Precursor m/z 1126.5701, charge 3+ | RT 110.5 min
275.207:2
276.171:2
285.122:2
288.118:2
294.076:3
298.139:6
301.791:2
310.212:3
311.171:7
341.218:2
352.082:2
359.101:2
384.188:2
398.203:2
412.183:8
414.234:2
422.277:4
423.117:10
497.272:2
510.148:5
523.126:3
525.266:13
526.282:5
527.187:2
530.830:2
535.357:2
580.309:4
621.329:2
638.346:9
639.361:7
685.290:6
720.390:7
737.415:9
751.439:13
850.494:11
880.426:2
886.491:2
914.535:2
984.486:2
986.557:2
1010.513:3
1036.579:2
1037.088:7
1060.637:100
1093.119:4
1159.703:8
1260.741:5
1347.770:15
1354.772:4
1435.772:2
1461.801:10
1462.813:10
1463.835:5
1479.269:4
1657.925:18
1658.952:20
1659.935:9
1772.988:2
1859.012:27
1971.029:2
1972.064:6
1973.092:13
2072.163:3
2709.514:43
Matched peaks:
y2 +KK	275.21
y3 +F	422.28
y4 +I	535.36
y6 +SE	751.44
y7 +V	850.49
y9 +PI	1060.64
y9^2	530.83
y10 +V	1159.70
y11 +T	1260.74
y12 +S	1347.77
y15 +PVN	1657.93
y16^2 +N	886.49
y17 +S	1859.01
y18^2 +I	986.56
y25^2	1354.77
b3 +AC(triox)A	294.08
b4 +E	423.12
b5 +S	510.15
int FK	276.17
int AES	288.12
int PEA	298.14
int VPI	310.21
int NPV	311.17
int NIL	341.22
int C(triox)AE	352.08
int SNPV	398.20
int PEAN	412.18
int VISN	414.23
int PEANI	525.27
int PIVSE	526.28
int PEANIL	638.35
Hits:
1. AC(triox)AESC(cam)PEANILVISNPVNSTVPIVSEIFKK, highly likely
Theoretical neutral mass: 3376.6894 Da
Error: -0.3 ppm
Share of listed intensity explained: 60%
Backbone bonds with an ion: 17 of 30
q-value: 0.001
Protein: Malate dehydrogenase (SMACR_08400, A0A8S8ZBS2)
Position in protein: 122-152
Organism: Sordaria macrospora
Neutral mass: 3376.688 Da

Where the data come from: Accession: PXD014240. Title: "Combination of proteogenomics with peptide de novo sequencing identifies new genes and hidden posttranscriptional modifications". The sample under study is from Sordaria macrospora. Sample conditions: strain: R19027 (wild type); genotype: wild type; genome: PRJNA391581; material: mycelium; time: 7 days; medium: BMM liquid medium; method: trypsin digestion, pH 8. Proteins were subjected to digestion with trypsin.